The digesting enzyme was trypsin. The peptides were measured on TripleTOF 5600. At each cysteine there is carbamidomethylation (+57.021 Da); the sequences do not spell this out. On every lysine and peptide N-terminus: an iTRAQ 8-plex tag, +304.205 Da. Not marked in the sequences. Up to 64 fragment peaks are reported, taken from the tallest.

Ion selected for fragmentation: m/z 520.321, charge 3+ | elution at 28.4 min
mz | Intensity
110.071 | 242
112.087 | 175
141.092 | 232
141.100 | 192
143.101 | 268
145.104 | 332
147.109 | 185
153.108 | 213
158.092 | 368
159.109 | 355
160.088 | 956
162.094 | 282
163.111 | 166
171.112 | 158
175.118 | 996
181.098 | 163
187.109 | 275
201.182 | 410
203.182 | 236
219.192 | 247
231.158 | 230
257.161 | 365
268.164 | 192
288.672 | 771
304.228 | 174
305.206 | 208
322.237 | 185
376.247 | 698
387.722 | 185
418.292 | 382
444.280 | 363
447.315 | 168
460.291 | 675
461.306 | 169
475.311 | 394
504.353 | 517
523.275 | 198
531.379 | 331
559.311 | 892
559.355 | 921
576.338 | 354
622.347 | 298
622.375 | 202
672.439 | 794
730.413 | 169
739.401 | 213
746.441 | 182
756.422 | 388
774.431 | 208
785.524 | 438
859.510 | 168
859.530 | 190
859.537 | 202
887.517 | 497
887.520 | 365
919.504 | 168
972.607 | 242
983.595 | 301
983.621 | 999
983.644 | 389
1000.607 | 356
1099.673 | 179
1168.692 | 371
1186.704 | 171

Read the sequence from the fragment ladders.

The precursor at m/z 520.321, charge 3+, has a neutral mass of 1557.941 Da.

Here is the y series, read from the C-terminus and starting from water plus a proton (19.018):
y1 175.118: +156.100 = R
y? 460.291: +285.173 = residues left unassigned
y? 559.355: +99.064 = V
y? 672.439: +113.084 = L/I
y? 785.524: +113.085 = L/I
y? 983.621: +198.097 = possibly P + T (order not shown)
What is left from the last y ion to MH+: 575.33 = possibly D + R, after taking off the terminal +304.21 (order not shown)

b ions: N-terminus first, starting mass one proton (1.007):
b1 461.306: +460.299 = R with the terminal +304.21
b2 576.338: +115.032 = D
b4 774.431: +198.093 = possibly P + T (order not shown)
b5 887.520: +113.089 = L/I
b6 1000.607: +113.087 = L/I
b7 1099.673: +99.066 = V
b8 1186.704: +87.031 = S
Mass difference, last b ion to MH+ minus H2O: 354.23 = residues left unassigned

b 1186.704 plus y 175.118 differs from the neutral mass plus two protons by 198.13 = a mass that would fit V + V

So far the sequence reads RD<gap 198.093>LLVS<gap 198.13>R, with masses in place of the unread parts. L stands for leucine or isoleucine, which have the same mass.

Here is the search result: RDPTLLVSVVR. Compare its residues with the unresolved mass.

198.093 = PT (calculated 198.100)
198.13 = VV (calculated 198.137)
Its calculated mass is 1557.951 Da, and the precursor gives 1557.941.

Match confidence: 99%
Peak annotations:
112.087 imm R-NH3
158.092 y1-NH3
175.118 y1
187.109 internal VS
231.158 b1²⁺
257.161 y2-NH3
288.672 b2²⁺
387.722 b4²⁺
460.291 y4
461.306 b1
559.311 b2-NH3
559.355 y5
576.338 b2
672.439 y6
746.441 a4
756.422 b4-H2O
774.431 b4
785.524 y7
859.530 a5
887.520 b5
972.607 a6
983.621 y9
1000.607 b6
1099.673 b7
1168.692 b8-H2O
1186.704 b8